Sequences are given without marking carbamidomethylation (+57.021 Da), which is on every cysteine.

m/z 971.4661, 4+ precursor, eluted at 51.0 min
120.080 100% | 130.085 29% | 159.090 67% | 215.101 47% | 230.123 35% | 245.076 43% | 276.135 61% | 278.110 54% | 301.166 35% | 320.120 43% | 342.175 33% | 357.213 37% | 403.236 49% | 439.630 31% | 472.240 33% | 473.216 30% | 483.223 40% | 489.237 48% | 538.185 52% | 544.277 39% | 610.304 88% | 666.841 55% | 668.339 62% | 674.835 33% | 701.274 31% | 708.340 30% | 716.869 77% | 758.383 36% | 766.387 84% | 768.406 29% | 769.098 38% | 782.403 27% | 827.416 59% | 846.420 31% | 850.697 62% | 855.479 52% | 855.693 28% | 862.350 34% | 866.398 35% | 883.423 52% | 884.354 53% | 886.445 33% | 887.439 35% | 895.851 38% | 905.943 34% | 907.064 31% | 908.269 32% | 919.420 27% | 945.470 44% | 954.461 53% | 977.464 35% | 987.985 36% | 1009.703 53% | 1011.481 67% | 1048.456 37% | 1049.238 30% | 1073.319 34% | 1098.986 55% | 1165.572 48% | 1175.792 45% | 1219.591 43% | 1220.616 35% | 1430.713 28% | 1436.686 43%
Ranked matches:
1. DLDKANYLSQALQAGTVWVNCYDVFGAQSPFGGYK [0.90]
Molecular formula: C176H256N44O54S
Error: -0.2 ppm
Matched intensity: 38%
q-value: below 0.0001
Protein's organism: Homo sapiens
Explained peaks: 668.34 y6; 883.42 y8; 954.46 y9; 1011.48 y10; 472.24 b4; 1219.59 b11; 610.30 b11^2; 666.84 b12^2; 766.39 b14^2; 987.99 b18^2; 1436.69 b25^2; 130.09 y1-NH3; 866.40 y8-NH3; 886.45 b17-NH3^2; 1165.57 b21-H2O^2; 276.14 internal FGA; 278.11 internal GGY; 357.21 internal LDK; 120.08 imm(F); 159.09 imm(W)

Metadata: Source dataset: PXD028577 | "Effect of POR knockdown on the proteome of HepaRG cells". Source species: Homo sapiens. Proteomic effects of CRISPR/Cas9-mediated POR knockdown in the human hepatic cell line HepaRG were studied. Two independent POR knockdown lines were compared with a vector control line using label-free LC-MS/MS, with three biological replicates each. Sample details: strain: HepaRG; material: differentiated HepaRG cells; genotype: vector control. Enzyme used for proteolysis: trypsin. Spectra from 6550 iFunnel Q-TOF LC/MS.